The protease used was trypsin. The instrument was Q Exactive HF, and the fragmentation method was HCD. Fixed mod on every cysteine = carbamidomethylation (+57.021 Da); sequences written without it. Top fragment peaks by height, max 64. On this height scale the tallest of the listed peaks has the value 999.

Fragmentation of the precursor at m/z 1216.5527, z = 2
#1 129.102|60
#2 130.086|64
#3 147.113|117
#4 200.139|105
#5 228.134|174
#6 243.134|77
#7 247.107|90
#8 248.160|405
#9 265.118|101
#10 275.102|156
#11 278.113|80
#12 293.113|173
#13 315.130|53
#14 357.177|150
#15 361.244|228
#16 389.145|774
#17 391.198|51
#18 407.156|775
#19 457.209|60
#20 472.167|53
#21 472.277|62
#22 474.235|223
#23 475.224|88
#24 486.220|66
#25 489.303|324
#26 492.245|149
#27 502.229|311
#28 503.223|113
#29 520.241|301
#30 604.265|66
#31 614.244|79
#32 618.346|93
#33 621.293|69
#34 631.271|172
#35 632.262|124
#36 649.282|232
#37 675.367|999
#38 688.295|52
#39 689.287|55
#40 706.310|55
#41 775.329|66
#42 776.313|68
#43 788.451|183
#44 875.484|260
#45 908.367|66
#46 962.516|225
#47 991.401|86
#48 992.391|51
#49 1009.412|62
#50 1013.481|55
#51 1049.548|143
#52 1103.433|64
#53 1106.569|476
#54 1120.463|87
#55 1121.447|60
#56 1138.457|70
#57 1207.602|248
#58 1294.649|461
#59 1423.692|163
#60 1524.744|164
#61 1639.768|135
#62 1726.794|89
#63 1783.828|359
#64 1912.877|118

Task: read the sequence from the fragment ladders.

The precursor, m/z 1216.5527 with charge state 2+, has neutral mass 2431.091 Da.

From a start of water plus a proton (19.018), the y ions read from the C-terminal end:
y1 147.113: +128.095 = K
y2 248.160: +101.047 = T
y3 361.244: +113.084 = L/I
y4 489.303: +128.059 = Q
y5 618.346: +129.043 = E
y6 675.367: +57.021 = G
y7 788.451: +113.084 = L/I
y8 875.484: +87.033 = S
y9 962.516: +87.032 = S
y10 1049.548: +87.032 = S
y11 1106.569: +57.021 = G
y13 1294.649: +188.080 = tentatively G + M, or S + T, order unknown
y14 1423.692: +129.043 = E
y15 1524.744: +101.052 = T
y16 1639.768: +115.024 = D
y17 1726.794: +87.026 = S
y18 1783.828: +57.034 = G
y19 1912.877: +129.049 = E
Remaining mass between the last y ion and MH+: 519.22 = a gap, not read here

Reading from the N-terminal end, the b series starts at a proton (1.007):
b2 293.113: +292.106 = tentatively E + Y, order unknown
b3 407.156: +114.043 = N
b4 520.241: +113.085 = L/I
b5 649.282: +129.041 = E
b6 706.310: +57.028 = G
b8 908.367: +202.057 = tentatively D + S, order unknown
b9 1009.412: +101.045 = T
b10 1138.457: +129.045 = E

The steps fix [292.106 Da]NLEGSDTE[188.080 Da]GSSSLGEQLTK, where a mass stands for residues that they leave open. L is written for L/I.

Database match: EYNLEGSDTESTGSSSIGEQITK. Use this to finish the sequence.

- EY: calculated 292.106, observed 292.106
- ST: calculated 188.080, observed 188.080
The peptide's calculated mass is 2431.087 Da.

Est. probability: 0.99
Fragment assignments:
y_1-H2O 129.102
y_1-NH3 130.086
y_1 147.113
internal-NL-CO 200.139
internal-NL 228.134
internal-LE 243.134
y_2 248.160
a_2 265.118
b_2-H2O 275.102
internal-YN 278.113
b_2 293.113
internal-GEQ 315.130
internal-NLE 357.177
y_3 361.244
b_3-H2O 389.145
internal-YNL 391.198
b_3 407.156
y_4-NH3 472.277
y_4 489.303
a_4 492.245
b_4-H2O 502.229
b_4 520.241
y_5 618.346
a_5 621.293
b_5-H2O 631.271
b_5-NH3 632.262
b_5 649.282
y_6 675.367
b_6-H2O 688.295
b_6 706.310
b_7-H2O 775.329
b_7-NH3 776.313
y_7 788.451
y_8 875.484
b_8 908.367
y_9 962.516
b_9-H2O 991.401
b_9-NH3 992.391
b_9 1009.412
y_20(2+) 1013.481
y_10 1049.548
y_11 1106.569
b_10 1138.457
y_13 1294.649
y_14 1423.692
y_15 1524.744
y_16 1639.768
y_17 1726.794
y_18 1783.828
y_19 1912.877